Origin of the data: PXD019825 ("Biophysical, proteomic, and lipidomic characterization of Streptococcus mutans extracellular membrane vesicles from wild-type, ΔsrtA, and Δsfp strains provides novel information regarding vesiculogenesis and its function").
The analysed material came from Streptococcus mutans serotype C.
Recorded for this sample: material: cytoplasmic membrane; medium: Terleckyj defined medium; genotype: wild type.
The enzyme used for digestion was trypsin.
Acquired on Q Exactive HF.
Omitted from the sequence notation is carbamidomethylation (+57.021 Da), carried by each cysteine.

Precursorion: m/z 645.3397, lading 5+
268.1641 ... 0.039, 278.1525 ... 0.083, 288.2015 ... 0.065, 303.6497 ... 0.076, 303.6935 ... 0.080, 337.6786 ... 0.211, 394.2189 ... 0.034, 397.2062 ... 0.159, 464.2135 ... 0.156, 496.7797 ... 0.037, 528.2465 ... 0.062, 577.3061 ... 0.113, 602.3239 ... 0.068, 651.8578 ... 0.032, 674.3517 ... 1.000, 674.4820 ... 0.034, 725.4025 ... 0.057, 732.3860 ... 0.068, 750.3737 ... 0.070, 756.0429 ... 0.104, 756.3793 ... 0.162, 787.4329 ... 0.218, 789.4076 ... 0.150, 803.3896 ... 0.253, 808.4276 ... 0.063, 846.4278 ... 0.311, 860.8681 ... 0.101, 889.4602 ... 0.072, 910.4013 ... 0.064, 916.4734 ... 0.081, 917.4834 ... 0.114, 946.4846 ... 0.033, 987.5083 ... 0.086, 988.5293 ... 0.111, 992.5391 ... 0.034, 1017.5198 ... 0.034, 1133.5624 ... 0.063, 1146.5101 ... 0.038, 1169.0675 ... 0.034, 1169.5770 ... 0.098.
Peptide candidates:
1) LSQVKDHLAQTVEKAEASTNDAVIPLGEMK (90%)
Mass error: +0.6 ppm
Intensity explained: 63%
Bond coverage: 10 of 29
From protein: YtxH domain-containing protein (IGS65_004275, A0AAX1K5R0)
Organism: Streptococcus mutans
Order not shown by the fragments: L1-H7, L8-A9, Q10-E16, A17-D21, G27-E28, M29-K30
Annotated peaks:
268.1641 ... 0.039 <internal PLG>, 278.1525 ... 0.083 <y(2)>, 288.2015 ... 0.065 <none>, 303.6497 ... 0.076 <none>, 303.6935 ... 0.080 <none>, 337.6786 ... 0.211 <y(6)^2>, 394.2189 ... 0.034 <y(7)^2>, 397.2062 ... 0.159 <internal PLGE>, 464.2135 ... 0.156 <y(4)>, 496.7797 ... 0.037 <b(9)^2>, 528.2465 ... 0.062 <internal PLGEM>, 577.3061 ... 0.113 <y(5)>, 602.3239 ... 0.068 <b(11)-18^2>, 651.8578 ... 0.032 <b(12)-18^2>, 674.3517 ... 1.000 <y(6)>, 674.4820 ... 0.034 <none>, 725.4025 ... 0.057 <none>, 732.3860 ... 0.068 <none>, 750.3737 ... 0.070 <none>, 756.0429 ... 0.104 <b(21)^3>, 756.3793 ... 0.162 <b(21)^3 13C>, 787.4329 ... 0.218 <y(7)>, 789.4076 ... 0.150 <none>, 803.3896 ... 0.253 <none>, 808.4276 ... 0.063 <b(7)>, 846.4278 ... 0.311 <none>, 860.8681 ... 0.101 <none>, 889.4602 ... 0.072 <b(16)^2>, 910.4013 ... 0.064 <none>, 916.4734 ... 0.081 <b(17)-17^2>, 917.4834 ... 0.114 <none>, 946.4846 ... 0.033 <none>, 987.5083 ... 0.086 <none>, 988.5293 ... 0.111 <none>, 992.5391 ... 0.034 <b(9)>, 1017.5198 ... 0.034 <none>, 1133.5624 ... 0.063 <b(21)^2>, 1146.5101 ... 0.038 <none>, 1169.0675 ... 0.034 <b(22)^2>, 1169.5770 ... 0.098 <y(11)-17>.
Probably mixed in: DFKPDTVIAVGGGSALDAAK [z=3] - 732.3860: y(8); 789.4076: y(9); 803.3896: b(7); 846.4278: y(10); 987.5083: b(9)